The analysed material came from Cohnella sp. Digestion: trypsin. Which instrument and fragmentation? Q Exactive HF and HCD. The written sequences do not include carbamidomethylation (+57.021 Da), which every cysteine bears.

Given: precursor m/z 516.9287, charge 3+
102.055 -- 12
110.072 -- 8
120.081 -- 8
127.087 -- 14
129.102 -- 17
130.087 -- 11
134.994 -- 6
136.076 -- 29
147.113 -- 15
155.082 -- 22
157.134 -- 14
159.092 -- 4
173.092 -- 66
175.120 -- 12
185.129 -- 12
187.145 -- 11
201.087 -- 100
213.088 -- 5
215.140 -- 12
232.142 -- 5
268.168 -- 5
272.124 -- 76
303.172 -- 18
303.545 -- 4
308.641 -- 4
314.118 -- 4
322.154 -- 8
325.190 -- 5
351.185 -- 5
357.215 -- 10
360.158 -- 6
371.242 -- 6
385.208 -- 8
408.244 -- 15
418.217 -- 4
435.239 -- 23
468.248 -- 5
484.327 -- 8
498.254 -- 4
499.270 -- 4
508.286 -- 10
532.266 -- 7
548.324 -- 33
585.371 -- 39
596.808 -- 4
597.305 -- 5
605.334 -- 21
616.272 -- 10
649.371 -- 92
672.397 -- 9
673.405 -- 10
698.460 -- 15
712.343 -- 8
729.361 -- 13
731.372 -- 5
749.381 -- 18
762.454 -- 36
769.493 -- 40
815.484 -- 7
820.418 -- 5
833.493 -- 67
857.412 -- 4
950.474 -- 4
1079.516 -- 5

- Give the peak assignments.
  y1 147.113, y4 508.286, y5 605.334, y5++ 303.172, y7 749.381, y8 820.418, b5 616.272, b5++ 308.641, b6 729.361, b8 857.412, y1-H2O 129.102, y1-NH3 130.087, y7-H2O 731.372, Imm-H 110.072, Imm-F 120.081, Imm-Y 136.076

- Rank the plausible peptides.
  YSHIDLAGSPDFVK
Est. probability: 0.99

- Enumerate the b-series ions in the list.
  b5, b6 and b8.

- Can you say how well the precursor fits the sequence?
  We calculate m/z 516.9279, so the error is +1.5 ppm.

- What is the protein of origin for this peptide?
  Acetolactate synthase (ilvB, A0ABT6TK06, Cohnella hashimotonis), residues 505 to 518.